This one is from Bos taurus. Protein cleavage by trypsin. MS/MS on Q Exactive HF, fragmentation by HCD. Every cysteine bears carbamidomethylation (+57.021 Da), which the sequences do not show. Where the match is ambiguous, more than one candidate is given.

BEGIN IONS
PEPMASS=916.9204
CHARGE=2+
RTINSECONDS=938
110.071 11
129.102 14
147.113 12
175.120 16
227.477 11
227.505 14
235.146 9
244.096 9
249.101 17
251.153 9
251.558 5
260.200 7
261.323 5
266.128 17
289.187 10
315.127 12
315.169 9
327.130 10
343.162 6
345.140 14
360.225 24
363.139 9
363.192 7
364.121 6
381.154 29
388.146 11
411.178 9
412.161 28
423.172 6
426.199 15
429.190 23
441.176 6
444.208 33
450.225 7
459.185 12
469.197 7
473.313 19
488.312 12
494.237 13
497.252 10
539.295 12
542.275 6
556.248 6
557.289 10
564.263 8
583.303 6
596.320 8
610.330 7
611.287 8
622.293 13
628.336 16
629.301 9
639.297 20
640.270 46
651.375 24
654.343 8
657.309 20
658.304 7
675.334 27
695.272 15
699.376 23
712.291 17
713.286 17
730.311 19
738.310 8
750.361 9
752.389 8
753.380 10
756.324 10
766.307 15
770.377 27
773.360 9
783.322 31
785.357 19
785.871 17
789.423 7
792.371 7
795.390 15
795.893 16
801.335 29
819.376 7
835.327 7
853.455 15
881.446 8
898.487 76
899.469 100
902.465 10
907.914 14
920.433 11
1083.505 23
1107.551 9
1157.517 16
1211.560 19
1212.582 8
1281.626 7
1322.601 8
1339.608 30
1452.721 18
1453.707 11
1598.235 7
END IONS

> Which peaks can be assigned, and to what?
175.120 = y1 +R, 564.263 = y4 +CTQ, 792.371 = y6 +EV, 920.433 = y7 +Q, 1083.505 = y8 +Y, 1211.560 = y9 +Q, 1339.608 = y10 +Q, 1452.721 = y11 +L, 795.390 = y12^2+ +H, 244.096 = b2 +NE, 381.154 = b3 +H, 494.237 = b4 +L, 622.293 = b5 +Q, 750.361 = b6 +Q, 1322.601 = y10-NH3, 363.139 = b3-H2O, 364.121 = b3-NH3, 907.914 = precursor-H2O^2+, 110.071 = immonium H, 795.893 = y12^2+ isotope

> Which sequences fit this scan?
* NEHLQQYQEVCTQR: 99%